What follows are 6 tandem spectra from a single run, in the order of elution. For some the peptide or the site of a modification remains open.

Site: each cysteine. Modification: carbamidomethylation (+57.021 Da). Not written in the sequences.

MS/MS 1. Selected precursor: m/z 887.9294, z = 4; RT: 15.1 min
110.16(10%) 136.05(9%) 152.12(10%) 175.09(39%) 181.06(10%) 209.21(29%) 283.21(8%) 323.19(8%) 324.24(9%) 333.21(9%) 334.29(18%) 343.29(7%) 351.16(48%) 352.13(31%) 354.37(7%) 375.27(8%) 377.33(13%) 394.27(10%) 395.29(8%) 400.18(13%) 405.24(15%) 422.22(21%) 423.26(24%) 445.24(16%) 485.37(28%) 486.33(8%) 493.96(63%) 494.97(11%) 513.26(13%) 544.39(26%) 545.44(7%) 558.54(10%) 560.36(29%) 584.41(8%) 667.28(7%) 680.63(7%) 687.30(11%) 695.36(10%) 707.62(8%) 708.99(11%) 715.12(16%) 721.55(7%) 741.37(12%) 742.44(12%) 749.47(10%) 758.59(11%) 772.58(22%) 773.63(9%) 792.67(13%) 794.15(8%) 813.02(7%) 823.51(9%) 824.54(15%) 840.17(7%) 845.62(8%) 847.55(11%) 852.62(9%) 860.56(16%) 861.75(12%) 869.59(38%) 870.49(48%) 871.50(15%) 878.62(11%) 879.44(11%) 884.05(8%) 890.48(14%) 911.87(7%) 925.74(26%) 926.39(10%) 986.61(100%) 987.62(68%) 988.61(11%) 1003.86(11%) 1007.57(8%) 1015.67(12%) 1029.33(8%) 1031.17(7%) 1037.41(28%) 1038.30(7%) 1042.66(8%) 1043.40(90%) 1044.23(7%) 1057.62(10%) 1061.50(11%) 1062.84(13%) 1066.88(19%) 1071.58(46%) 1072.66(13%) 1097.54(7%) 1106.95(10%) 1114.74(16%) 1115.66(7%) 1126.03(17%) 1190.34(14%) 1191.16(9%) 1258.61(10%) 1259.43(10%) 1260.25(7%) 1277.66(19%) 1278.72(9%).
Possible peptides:
- VNHAPANAQEHEAARPSPQHQYQPPYASAQPR with an M+1 precursor, low
- VNHAPANAQEHEAARPSPQ(deam)HQYQPPYASAQPR, very low
- VNHAPAN(deam)AQEHEAARPSPQHQYQPPYASAQPR, very low
- VNHAPANAQEHEAARPSPQHQ(deam)YQPPYASAQPR, very low
Identified fragments for the leading candidate: y1 = 175.09, y3 = 400.18, y8 2+ = 445.24, y9 = 986.61, y9 2+ = 493.96, y11 = 1277.66, y20 2+ = 1126.03, y21 2+ = 1190.34, y22 2+ = 1258.61, b3 = 351.16, b4 = 422.22, b16 2+ = 847.55, y10-NH3 = 1097.54, b3-H2O = 333.21, b4-NH3 = 405.24, b7-NH3 = 687.30, a3 = 323.19, a4 = 394.27, H immonium = 110.16, Y immonium = 136.05, y9 13C = 987.62, y11 13C = 1278.72

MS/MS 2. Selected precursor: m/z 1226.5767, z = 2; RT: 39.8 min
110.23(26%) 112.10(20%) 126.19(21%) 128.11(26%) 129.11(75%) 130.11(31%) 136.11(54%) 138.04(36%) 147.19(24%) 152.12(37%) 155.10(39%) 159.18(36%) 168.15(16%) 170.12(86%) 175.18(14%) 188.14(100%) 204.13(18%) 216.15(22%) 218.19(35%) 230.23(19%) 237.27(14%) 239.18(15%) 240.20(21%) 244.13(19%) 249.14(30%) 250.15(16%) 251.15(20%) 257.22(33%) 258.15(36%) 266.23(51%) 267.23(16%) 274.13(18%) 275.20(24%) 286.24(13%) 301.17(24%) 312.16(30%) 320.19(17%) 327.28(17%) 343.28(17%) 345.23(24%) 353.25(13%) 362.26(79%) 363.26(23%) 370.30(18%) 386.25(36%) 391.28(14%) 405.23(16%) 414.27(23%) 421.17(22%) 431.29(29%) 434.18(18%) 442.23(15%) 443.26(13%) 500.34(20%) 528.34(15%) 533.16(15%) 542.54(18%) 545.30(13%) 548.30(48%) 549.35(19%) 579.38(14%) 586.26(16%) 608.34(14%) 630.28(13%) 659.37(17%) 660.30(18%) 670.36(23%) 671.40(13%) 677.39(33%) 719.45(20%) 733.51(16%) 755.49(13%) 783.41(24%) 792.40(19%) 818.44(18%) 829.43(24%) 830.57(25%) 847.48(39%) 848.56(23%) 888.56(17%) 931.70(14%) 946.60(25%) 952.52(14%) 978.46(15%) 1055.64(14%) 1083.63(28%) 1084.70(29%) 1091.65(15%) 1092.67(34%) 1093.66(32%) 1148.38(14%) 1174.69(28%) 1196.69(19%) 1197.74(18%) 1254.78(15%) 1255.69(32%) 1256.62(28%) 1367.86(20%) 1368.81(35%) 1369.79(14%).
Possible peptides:
- KTAICGTDVHIYNWDEWSQK with an M+1 precursor, very high
Identified fragments: y1 = 147.19, y2 = 275.20, y3 = 362.26, y4 = 548.30, y5 = 677.39, y6 = 792.40, y7 = 978.46, y8 = 1092.67, y9 = 1255.69, y10 = 1368.81, b2 = 230.23, b3 = 301.17, b4 = 414.27, b8 = 847.48, b9 = 946.60, b10 = 1083.63, b11 = 1196.69, y1-H2O = 129.11, y2-H2O = 257.22, y3-NH3 = 345.23, y5-H2O = 659.37, b8-H2O = 829.43, b8-NH3 or b14 2+ = 830.57, H immonium = 110.23, Y immonium = 136.11, W immonium = 159.18, y3 13C = 363.26, y4 13C = 549.35, b8 13C = 848.56, b11 13C = 1197.74, y9 13C = 1256.62, y10 13C = 1369.79

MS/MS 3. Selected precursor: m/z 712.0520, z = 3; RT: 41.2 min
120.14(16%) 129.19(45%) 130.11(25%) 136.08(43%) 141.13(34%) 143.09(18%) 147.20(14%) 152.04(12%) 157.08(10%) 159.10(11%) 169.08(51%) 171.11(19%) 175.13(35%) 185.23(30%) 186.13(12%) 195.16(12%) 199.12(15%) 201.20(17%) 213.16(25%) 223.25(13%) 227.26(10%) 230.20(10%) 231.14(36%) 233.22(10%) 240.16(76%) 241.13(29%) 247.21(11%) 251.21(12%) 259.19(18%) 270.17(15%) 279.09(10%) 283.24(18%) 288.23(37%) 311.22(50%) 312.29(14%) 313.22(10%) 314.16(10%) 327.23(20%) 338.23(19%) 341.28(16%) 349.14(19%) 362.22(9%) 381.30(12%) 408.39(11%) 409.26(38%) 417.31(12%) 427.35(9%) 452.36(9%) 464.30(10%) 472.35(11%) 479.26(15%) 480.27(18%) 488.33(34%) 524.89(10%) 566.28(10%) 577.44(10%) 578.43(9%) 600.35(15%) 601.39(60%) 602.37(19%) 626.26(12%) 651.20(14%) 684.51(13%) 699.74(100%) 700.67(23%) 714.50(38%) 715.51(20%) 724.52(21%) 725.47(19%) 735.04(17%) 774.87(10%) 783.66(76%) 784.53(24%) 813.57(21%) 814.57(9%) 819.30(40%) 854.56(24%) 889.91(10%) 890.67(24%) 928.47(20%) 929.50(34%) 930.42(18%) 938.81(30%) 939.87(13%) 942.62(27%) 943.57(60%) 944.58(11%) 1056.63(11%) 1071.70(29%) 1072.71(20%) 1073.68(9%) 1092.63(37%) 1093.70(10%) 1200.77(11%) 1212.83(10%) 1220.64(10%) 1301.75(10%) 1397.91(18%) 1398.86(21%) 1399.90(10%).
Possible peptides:
- GIIHADEKLAREDFIIHR with an M+1 precursor, low
- LGVAFNQM(ox)ADNINALIASKK, very low
The evidence is split between these peptides.
Identified fragments for the leading candidate: y1 = 175.13, y7 = 929.50, y11 = 1397.91, y11 2+ = 699.74, b2 = 171.11, b10 2+ = 524.89, a2 = 143.09, y1-H2O or y2 2+ = 157.08, F immonium = 120.14, y7 13C = 930.42

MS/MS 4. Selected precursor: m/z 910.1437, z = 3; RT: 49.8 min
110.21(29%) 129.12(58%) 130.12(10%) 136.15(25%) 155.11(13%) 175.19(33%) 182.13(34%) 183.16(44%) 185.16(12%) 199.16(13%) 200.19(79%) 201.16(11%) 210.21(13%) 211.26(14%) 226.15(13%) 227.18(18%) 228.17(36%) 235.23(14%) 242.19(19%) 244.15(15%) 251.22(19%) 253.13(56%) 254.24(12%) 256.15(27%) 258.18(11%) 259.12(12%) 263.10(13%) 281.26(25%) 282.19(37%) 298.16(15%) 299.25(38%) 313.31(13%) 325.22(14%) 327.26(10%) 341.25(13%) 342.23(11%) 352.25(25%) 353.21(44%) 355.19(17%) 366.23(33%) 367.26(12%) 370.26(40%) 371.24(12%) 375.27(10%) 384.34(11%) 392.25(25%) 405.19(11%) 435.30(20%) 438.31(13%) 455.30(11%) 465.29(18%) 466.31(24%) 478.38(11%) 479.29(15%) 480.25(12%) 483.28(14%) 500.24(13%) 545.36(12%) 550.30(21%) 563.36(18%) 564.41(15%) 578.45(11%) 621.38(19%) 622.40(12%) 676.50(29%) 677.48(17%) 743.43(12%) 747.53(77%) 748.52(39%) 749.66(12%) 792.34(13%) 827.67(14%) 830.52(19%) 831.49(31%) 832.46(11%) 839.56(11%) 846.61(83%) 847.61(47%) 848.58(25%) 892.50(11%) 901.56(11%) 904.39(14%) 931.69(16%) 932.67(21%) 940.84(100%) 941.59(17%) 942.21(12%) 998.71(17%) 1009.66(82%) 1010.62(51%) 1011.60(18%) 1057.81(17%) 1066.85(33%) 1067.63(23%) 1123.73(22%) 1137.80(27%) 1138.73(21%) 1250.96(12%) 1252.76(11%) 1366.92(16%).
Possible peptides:
- QVAAILHDPEASENDKYVALQFLR with an M+1 precursor, moderate
- QVAAILHDPEASEN(deam)DKYVALQFLR, very low
Identified fragments for the leading candidate: y1 = 175.19, y3 = 435.30, y4 = 563.36, y5 = 676.50, y6 = 747.53, y7 = 846.61, y8 = 1009.66, y9 = 1137.80, y10 = 1252.76, y11 = 1366.92, y14 2+ = 827.67, y16 2+ = 940.84, y18 2+ = 1066.85, y22 2+ = 1250.96, b2 = 228.17, b3 = 299.25, b4 = 370.26, b5 = 483.28, y4-H2O = 545.36, b2-H2O = 210.21, b3-H2O = 281.26, b4-H2O = 352.25, b4-NH3 = 353.21, b5-NH3 = 466.31, b6-H2O = 578.45, b8-H2O = 830.52, b8-NH3 = 831.49, a2 = 200.19, y4 2+ or b3-NH3 = 282.19, H immonium = 110.21, Y immonium = 136.15, b4 13C = 371.24, b8-NH3 13C = 832.46, y7 13C = 847.61, y8 13C = 1010.62, y9 13C = 1138.73

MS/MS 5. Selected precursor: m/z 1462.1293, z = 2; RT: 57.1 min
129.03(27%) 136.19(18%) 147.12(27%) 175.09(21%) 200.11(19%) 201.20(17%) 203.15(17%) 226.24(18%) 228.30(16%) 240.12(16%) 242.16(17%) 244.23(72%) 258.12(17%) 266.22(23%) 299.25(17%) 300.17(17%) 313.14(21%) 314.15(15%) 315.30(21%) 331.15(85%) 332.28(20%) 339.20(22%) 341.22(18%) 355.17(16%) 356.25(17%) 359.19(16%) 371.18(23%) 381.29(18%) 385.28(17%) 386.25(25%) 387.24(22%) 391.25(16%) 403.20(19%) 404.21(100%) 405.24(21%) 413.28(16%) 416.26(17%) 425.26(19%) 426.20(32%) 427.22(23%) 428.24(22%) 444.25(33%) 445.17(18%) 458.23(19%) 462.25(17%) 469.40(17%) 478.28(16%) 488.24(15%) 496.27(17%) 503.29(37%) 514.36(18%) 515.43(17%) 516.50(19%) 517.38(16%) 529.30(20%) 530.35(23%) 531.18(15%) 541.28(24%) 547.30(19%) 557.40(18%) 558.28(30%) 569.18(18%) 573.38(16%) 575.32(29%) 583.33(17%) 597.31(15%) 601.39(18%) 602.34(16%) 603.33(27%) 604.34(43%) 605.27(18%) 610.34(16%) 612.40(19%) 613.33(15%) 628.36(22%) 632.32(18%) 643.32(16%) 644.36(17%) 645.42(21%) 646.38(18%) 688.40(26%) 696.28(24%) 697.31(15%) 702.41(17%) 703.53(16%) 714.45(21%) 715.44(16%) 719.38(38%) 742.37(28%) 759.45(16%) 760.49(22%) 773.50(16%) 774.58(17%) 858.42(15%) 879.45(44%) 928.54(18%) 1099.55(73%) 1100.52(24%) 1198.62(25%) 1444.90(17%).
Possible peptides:
- MAQLNSQN(deam)GVWSCTFVGYCSEVCPK, moderate
Identified fragments: y1 = 147.12, y2 = 244.23, y3 = 404.21, y4 = 503.29, y5 = 632.32, y6 = 719.38, y7 = 879.45, y9 = 1099.55, y10 = 1198.62, b2 = 203.15, b3 = 331.15, b4 = 444.25, b5 = 558.28, b6 = 645.42, b7 = 773.50, y3-H2O = 386.25, b3-H2O = 313.14, b4-H2O = 426.20, b5-NH3 = 541.28, b6-NH3 = 628.36, a2 = 175.09, a4 = 416.26, a5 = 530.35, Y immonium = 136.19, y3 13C = 405.24, y9 13C = 1100.52

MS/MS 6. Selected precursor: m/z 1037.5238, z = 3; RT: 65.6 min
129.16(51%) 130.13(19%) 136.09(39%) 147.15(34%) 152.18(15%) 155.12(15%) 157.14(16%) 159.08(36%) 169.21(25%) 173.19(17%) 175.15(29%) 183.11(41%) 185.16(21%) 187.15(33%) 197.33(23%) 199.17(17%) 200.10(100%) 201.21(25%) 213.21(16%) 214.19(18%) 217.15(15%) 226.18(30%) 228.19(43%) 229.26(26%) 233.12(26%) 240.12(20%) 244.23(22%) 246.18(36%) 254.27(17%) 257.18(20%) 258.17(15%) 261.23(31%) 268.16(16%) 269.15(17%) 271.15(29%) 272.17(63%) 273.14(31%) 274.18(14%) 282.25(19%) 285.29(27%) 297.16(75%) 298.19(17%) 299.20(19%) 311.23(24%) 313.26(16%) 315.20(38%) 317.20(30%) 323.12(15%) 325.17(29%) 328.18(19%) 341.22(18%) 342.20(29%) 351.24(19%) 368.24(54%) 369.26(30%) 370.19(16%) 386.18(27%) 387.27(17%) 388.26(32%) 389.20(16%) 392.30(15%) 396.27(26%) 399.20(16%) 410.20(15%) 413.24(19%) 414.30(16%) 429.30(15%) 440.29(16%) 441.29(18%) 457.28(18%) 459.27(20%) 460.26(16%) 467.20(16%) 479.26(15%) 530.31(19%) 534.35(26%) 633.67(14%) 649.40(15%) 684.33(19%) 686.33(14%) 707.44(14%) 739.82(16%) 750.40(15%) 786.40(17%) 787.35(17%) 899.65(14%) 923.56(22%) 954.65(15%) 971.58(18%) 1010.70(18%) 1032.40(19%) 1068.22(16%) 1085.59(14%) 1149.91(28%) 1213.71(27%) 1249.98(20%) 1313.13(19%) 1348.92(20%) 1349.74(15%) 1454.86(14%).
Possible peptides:
- AGVSVAQAQYDLMLAGYRDEEIAQAAAAVK with an M+1 precursor, moderate
Identified fragments: y1 = 147.15, y2 = 246.18, y3 = 317.20, y3 2+ = 159.08, y4 = 388.26, y5 = 459.27, y6 = 530.31, y10 = 971.58, y19 2+ = 1010.70, y20 2+ = 1068.22, y21 2+ = 1149.91, y22 2+ = 1213.71, y24 2+ = 1313.13, y25 2+ = 1348.92, b3 = 228.19, b4 = 315.20, b8 = 684.33, y3-H2O = 299.20, y5-H2O = 441.29, b4-H2O = 297.16, b5-H2O = 396.27, a3 = 200.10, a6 = 457.28, b2 or y1-H2O = 129.16, Y immonium = 136.09

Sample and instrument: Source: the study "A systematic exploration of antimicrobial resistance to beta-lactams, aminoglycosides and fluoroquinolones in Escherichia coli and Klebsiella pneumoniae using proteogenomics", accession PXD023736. The origin of the sample is Escherichia coli. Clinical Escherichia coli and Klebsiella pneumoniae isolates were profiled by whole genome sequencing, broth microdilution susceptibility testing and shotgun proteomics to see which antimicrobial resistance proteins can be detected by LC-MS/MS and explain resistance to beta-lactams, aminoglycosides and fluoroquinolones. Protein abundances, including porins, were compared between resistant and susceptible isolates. Experimental condition: material: cell pellet; medium: Mueller-Hinton II broth; time: overnight culture. Cleaved with trypsin. Instrument: Orbitrap Fusion Lumos; fragmentation: HCD. Fragments were measured at unit resolution, so match them within 0.5 m/z.